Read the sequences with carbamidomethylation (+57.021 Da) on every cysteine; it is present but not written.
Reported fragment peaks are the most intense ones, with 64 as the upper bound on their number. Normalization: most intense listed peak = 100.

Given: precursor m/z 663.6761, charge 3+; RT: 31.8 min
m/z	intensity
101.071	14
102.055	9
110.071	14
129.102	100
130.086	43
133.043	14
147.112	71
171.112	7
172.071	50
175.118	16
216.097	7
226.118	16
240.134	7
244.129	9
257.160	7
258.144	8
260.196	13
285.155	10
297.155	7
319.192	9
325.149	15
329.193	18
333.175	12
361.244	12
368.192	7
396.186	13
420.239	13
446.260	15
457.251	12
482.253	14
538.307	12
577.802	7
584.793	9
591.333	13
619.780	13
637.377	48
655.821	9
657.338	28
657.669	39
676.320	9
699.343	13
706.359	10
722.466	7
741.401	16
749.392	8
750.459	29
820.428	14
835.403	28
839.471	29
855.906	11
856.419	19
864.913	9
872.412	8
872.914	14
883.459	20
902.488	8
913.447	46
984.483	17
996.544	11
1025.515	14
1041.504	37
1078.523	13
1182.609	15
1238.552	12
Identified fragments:
| m/z | ion |
|---|---|
| 147.112 | y1 |
| 260.196 | y2 |
| 361.244 | y3 |
| 591.333 | y5 |
| 706.359 | y6 |
| 835.403 | y7 |
| 482.253 | y8++ |
| 1078.523 | y9 |
| 1238.552 | y10 |
| 619.780 | y10++ |
| 676.320 | y11++ |
| 538.307 | b5 |
| 637.377 | b6 |
| 319.192 | b6++ |
| 750.459 | b7 |
| 1025.515 | b9 |
| 699.343 | b12++ |
| 864.913 | b15++ |
| 129.102 | y1-H2O |
| 130.086 | y1-NH3 |
| 855.906 | b15-H2O++ |
| 101.071 | a1 |
| 722.466 | a7 |
| 657.338 | prec-H2O+++ |
| 657.669 | prec-NH3+++ |
| 240.134 | internal KE-H2O |
| 244.129 | internal DK |
| 258.144 | internal KE |
| 102.055 | Imm-E |
| 133.043 | Imm-C(cam) |
Likeliest peptide: QGRPVVICDKEDTETIK isolated at M+1
Chance of being right: 90%
Modifications: only the fixed ones
Elemental formula: C83H142N24O30S
Matched intensity: 55%
Bond coverage: 11 of 16
Protein: Glutamine--fructose-6-phosphate aminotransferase [isomerizing] 1 (GFPT1, Q06210)
Taxon: Homo sapiens
Residues the ladder does not order: Q1-V5, T13-E14

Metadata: Sample organism: Homo sapiens. Sample conditions: method: strong cation exchange fractionation; extract: strong cation exchange peptide fraction; fraction: SCX fraction 5. Peptides were generated by digestion with trypsin. Fragmentation used: HCD.